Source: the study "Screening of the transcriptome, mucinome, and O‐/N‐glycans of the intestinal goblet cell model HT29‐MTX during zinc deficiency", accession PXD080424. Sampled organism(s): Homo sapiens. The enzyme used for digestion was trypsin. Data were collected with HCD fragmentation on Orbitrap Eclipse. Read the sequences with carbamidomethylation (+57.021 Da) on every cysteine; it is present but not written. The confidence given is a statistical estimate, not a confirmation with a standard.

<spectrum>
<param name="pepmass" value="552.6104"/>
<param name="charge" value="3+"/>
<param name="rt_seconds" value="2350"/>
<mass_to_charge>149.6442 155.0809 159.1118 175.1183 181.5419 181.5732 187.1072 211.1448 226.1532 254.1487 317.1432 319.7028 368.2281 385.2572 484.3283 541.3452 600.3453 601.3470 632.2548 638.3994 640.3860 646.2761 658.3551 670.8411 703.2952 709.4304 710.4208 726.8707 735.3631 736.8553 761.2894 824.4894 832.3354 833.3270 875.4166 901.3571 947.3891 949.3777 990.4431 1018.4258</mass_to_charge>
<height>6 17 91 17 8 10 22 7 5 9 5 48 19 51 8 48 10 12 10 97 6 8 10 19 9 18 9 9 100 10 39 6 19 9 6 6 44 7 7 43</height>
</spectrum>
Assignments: {"735.3631": "y13++", "638.3994": "y6", "159.1118": "a2", "385.2572": "y3", "319.7028": "y6++", "541.3452": "y5", "947.3891": "b8", "1018.4258": "b9", "187.1072": "b2", "670.8411": "y12++", "368.2281": "y3-NH3", "709.4304": "y7", "175.1183": "y1", "155.0809": "PG internal", "254.1487": "PGV internal", "484.3283": "y4", "211.1448": "PL internal"}
Candidate peptides:
- SVECRAEDAPGVPLR (prob. 0.99)
PTMs: only the fixed ones
Molecular formula: C68H114N22O24S
Theoretical neutral mass: 1654.8097 Da
Intensity explained: 74%
Bonds covered: 8 of 14
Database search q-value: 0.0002
Protein match: Mucin-5AC (MUC5AC, P98088)
Protein positions: 1426-1440